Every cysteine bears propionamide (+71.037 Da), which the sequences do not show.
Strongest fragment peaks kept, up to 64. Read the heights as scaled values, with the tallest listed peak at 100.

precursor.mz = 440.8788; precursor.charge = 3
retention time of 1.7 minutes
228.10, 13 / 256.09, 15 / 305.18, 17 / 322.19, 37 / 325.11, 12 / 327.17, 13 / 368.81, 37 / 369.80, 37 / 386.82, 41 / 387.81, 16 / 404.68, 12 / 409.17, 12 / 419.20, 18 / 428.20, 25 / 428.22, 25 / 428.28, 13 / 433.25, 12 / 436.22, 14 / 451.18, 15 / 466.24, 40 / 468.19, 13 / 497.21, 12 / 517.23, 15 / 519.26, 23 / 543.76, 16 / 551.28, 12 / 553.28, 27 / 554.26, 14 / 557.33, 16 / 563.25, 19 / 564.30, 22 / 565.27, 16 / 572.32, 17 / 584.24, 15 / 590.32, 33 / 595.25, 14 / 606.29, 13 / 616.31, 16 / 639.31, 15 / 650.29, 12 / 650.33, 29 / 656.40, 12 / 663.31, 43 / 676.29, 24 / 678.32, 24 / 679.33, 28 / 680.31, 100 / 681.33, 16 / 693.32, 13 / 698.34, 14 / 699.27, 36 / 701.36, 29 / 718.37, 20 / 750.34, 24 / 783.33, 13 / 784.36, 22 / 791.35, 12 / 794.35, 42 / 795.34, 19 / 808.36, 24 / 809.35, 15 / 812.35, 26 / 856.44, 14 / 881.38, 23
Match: FSGSSHQDLSQK (tentative)
What each peak is:
428.22 y7^2
543.76 y10^2
590.32 y5
718.37 y6

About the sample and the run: The material is from Homo sapiens. Recorded for this sample: material: cerebral cortex; clinical group: Alzheimer disease; extract: sarkosyl-insoluble fraction. The peptides result from digestion with trypsin. The experiment used timsTOF Pro as its mass spectrometer.